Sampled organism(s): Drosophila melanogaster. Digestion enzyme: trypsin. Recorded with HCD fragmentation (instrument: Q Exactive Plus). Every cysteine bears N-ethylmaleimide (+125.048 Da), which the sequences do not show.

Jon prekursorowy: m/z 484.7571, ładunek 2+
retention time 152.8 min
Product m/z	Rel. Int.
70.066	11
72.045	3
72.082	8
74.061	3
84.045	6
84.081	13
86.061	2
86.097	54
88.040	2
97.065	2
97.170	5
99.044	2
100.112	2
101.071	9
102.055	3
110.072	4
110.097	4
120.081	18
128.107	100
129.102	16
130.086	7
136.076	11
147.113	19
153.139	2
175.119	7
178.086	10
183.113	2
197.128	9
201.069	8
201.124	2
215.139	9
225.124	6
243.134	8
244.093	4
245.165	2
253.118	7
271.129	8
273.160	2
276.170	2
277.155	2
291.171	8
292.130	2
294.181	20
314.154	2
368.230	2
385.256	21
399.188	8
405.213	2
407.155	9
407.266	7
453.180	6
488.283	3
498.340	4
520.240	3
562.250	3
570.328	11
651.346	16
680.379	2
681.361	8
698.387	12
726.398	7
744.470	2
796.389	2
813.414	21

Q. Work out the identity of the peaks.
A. immonium Q-NH3 = 84.05, immonium K-NH3 = 84.08, immonium L/I = 86.10, immonium D = 88.04, immonium Q = 101.07, immonium F = 120.08, a1 = 128.11, y1-H2O = 129.10, y1-NH3 = 130.09, immonium Y = 136.08, y1 = 147.11, a2 = 243.13, int(DQ) = 244.09, b2-H2O = 253.12, b2 = 271.13, y2-H2O = 276.17, y2-NH3 = 277.16, int(QY) = 292.13, y2 = 294.18, b3 = 399.19, int(QYL) = 405.21, int(DQY) = 407.16, y3 = 407.27, int(DQYL) = 520.24, b4 = 562.25, y4 = 570.33, y5-NH3 = 681.36, y5 = 698.39, y6-NH3 = 796.39, y6 = 813.41

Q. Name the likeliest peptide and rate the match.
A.
1. (+42.01)-LDQYLFK (85%)